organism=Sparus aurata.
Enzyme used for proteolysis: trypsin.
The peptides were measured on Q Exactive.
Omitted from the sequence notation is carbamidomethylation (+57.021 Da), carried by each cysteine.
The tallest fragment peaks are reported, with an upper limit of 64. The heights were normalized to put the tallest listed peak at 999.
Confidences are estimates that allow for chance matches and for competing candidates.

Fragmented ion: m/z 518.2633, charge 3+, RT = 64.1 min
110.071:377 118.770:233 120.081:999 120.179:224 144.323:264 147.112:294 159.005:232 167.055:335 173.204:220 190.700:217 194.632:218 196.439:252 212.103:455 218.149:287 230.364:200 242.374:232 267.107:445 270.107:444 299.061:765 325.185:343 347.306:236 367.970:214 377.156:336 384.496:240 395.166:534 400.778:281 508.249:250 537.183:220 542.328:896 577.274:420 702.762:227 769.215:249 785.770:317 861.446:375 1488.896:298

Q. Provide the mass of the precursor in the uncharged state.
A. 1551.768 Da, found by subtracting 1.00728 from the m/z and multiplying the difference by 3.

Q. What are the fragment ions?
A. 110.071 immonium H; 120.081 immonium F; 147.112 y1+; 212.103 internal-PN; 218.149 y2+; 267.107 b2+; 270.107 internal-PGD; 325.185 internal-PNL; 377.156 b3-H2O+; 395.166 b3+; 508.249 b4+; 542.328 y5+; 577.274 b5-H2O+; 861.446 y8+

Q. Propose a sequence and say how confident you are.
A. EHQISPGDFPNLAK (secure, 99%)

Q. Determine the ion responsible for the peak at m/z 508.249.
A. The annotation at m/z 508.249 is b4+, which stands for the first 4 residues (EHQI), charge 1+.